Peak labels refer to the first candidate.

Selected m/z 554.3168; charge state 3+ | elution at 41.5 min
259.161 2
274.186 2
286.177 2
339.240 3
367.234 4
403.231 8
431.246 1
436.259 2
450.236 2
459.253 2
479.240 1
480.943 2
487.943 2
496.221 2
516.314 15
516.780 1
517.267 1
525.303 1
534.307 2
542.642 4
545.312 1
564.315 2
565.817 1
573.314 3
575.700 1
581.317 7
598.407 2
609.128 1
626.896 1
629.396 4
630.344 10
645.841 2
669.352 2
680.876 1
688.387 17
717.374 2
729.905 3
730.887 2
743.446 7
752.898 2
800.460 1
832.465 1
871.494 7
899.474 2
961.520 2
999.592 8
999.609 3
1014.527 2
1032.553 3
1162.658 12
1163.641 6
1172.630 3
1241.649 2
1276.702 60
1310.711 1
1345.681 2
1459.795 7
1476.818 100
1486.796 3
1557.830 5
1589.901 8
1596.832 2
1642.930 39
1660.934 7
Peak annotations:
  274.186 y2
  286.177 b3
  367.234 b4-H2O
  403.231 y3
  436.259 y7²⁺
  516.314 y4
  516.780 b9²⁺
  564.315 b10-H2O²⁺
  573.314 b10²⁺
  629.396 y5
  630.344 y10-NH3²⁺
  688.387 y11²⁺
  729.905 y12-H2O²⁺
  743.446 y6
  871.494 y7
  999.592 y8
  1014.527 b9-H2O
  1032.553 b9
  1162.658 y9
  1276.702 y10
  1459.795 y12-NH3
  1476.818 y12
  1589.901 y13
  1660.934 precursor
Candidate peptides:
* ALTVNYKQNLIEVR (99%)
PTMs: none | Molecular formula: C74H125N21O22 | Calculated monoisotopic mass: 1659.9308 Da | Matched intensity: 71% | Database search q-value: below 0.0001 | Order not shown by the fragments: V13-R14

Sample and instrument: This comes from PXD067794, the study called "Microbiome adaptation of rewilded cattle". The sample was sourced from Bos taurus. Sample conditions: material: feces; setting: rewilded free-ranging herd, forest and coastal foraging; extract: microbial cell protein, in-gel tryptic digest. Protein cleavage by trypsin. The measurements were made on timsTOF Pro.